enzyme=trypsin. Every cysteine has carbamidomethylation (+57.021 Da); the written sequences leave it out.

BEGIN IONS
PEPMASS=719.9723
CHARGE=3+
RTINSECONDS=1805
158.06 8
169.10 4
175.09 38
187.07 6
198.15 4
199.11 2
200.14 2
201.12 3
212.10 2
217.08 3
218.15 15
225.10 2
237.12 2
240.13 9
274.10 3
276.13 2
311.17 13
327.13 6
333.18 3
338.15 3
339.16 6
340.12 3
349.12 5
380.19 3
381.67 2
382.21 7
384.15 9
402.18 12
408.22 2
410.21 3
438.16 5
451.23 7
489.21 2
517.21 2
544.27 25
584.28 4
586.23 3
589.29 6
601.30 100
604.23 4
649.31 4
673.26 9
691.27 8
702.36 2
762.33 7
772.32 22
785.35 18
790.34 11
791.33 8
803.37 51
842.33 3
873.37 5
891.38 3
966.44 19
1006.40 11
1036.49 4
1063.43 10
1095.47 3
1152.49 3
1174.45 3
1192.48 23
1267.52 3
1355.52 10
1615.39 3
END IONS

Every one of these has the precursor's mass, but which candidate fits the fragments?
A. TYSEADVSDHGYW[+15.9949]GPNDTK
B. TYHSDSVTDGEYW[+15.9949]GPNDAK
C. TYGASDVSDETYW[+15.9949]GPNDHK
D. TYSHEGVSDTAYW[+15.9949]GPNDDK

Final answer: B, TYHSDSVTDGEYW[+15.9949]GPNDAK. The number of matched b and y ions is 1 for A, 19 for B, 1 for C and 3 for D.

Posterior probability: 90%
Peak assignments:
GE internal 187.07
y2-H2O 200.14
y2-NH3 201.12
PN internal 212.10
TD internal 217.08
y2 218.15
HS internal 225.10
a2 237.12
TDG internal 274.10
PND internal 327.13
y3 333.18
HSD internal 340.12
GPND internal 384.15
b3 402.18
b4 489.21
y5 544.27
y6-NH3 584.28
b5-H2O 586.23
y6 601.30
b5 604.23
b6-H2O 673.26
b6 691.27
b7-H2O 772.32
y7-H2O 785.35
b7 790.34
y7 803.37
b8-H2O 873.37
b8 891.38
y8 966.44
b9 1006.40
b10 1063.43
y9 1095.47
y10 1152.49
b11-H2O 1174.45
b11 1192.48
y11 1267.52
b12 1355.52